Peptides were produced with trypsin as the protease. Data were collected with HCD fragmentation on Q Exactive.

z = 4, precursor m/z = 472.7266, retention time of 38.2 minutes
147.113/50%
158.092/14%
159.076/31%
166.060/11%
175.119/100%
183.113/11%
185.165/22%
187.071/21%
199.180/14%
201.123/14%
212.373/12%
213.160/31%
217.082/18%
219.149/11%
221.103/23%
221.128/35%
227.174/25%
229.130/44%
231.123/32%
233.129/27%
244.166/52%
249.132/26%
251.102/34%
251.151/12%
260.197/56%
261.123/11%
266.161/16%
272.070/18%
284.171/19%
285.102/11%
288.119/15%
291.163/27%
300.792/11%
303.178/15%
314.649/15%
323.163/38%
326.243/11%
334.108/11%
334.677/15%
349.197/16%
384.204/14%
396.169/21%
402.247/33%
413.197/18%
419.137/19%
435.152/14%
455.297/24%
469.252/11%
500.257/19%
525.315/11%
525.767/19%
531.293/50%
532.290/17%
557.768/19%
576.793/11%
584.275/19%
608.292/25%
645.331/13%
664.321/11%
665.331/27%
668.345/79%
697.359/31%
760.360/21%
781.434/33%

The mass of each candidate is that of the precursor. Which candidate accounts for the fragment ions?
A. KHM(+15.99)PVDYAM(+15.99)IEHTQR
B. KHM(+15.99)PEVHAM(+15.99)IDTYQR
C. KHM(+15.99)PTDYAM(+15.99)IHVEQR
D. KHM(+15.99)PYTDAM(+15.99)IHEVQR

The peptide is KHM(+15.99)PYTDAM(+15.99)IHEVQR (D).

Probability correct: 0.99
Peak assignments: y1 +R 175.119; y2 +Q 303.178; y3 +V 402.247; y4 +E 531.293; y5 +H 668.345; y5++ 334.677; y6 +I 781.434; y8++ +AM(+15.99) 500.257; y9++ +D 557.768; y10++ +T 608.292; b2 +KH 266.161; b3 +M(+15.99) 413.197; y1-NH3 158.092; y9-CH4SO++ 525.767; b2-NH3 249.132; b3-CH4SO 349.197; b3-NH3 396.169; int TDA 288.119; int DAM(+15.99) 334.108; int TDAM(+15.99) 435.152